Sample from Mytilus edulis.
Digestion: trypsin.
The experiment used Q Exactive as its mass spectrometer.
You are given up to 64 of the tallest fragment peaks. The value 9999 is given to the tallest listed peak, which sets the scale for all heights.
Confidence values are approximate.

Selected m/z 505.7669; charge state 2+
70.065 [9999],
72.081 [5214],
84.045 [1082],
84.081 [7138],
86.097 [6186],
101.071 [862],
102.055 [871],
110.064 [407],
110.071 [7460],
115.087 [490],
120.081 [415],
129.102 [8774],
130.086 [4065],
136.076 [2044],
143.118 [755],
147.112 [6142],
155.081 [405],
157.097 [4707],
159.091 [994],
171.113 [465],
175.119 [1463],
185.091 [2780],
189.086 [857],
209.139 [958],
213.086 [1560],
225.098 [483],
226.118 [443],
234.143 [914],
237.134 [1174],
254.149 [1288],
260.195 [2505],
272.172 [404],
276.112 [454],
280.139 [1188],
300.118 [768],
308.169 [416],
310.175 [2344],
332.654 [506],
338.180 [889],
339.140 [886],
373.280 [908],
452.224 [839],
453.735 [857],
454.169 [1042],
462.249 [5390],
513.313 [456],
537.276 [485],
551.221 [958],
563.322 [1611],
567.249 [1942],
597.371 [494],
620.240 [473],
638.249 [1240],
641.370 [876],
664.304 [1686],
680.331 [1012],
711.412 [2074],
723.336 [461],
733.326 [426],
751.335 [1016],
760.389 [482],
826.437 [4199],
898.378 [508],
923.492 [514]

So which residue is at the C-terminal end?
The residue is lysine (K).

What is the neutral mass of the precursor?
From (m/z − 1.00728) × 2 we get 1009.519 Da.

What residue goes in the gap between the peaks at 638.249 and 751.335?
Gap of 113.086 observed, consistent with residue mass 113.084 for leucine or isoleucine (L/I).

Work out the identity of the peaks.
y1 = 147.112, y2 = 260.195, y3 = 373.280, y5 = 597.371, y6 = 711.412, y7 = 826.437, y8 = 923.492, y8^2+ = 462.249, b2 = 185.091, b3 = 300.118, b6 = 638.249, b7 = 751.335, y1-H2O = 129.102, y1-NH3 = 130.086, y8-NH3^2+ = 453.735, b6-H2O = 620.240, b7-H2O = 733.326, a2 = 157.097, a7 = 723.336, internal PD = 213.086, internal SH = 225.098, internal SHL = 338.180, internal NSH = 339.140, internal NSHL = 452.224, internal DNSH = 454.169, internal PDNSH = 551.221, internal PDNSHL = 664.304, Imm-P = 70.065, Imm-K-NH3 = 84.081, Imm-L/I = 86.097, Imm-H = 110.071

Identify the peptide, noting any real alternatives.
- SPDNSHLLK (confidence 0.99)

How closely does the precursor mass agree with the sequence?
Calculated m/z: 505.7669; error: 0.0 ppm.